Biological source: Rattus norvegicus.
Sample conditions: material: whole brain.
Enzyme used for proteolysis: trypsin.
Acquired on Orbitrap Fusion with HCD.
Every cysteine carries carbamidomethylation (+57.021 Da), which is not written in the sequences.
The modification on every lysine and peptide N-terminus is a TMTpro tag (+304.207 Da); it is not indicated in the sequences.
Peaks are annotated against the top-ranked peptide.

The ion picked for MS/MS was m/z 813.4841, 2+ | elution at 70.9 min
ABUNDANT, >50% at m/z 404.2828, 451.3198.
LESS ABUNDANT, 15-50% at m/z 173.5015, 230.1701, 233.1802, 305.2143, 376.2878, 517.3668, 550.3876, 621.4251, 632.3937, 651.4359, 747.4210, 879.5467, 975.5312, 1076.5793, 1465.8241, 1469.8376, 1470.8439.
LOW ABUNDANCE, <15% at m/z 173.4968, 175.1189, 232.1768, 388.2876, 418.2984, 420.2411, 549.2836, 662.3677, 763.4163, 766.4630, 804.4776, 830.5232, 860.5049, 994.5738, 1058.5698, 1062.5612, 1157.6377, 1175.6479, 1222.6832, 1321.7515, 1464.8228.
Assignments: 451.3198 y1 +K, 550.3876 y2 +V, 651.4359 y3 +T, 766.4630 y4 +D, 879.5467 y5 +L, 994.5738 y6 +D, 1222.6832 y8 +ID, 404.2828 b1 +V, 517.3668 b2 +I, 632.3937 b3 +D, 747.4210 b4 +D, 860.5049 b5 +L, 975.5312 b6 +D, 1076.5793 b7 +T, 1175.6479 b8 +V, 1058.5698 b7-H2O, 1157.6377 b8-H2O, 376.2878 a1, 804.4776 precursor-H2O^2, 305.2143 cleaved tag
Candidate peptides: {"VIDDLDTVK": "99%"}
Chemical formula: C60[13C]14H126N12[15N]4O23
Theoretical neutral mass: 1624.9533 Da
Matched intensity: 67%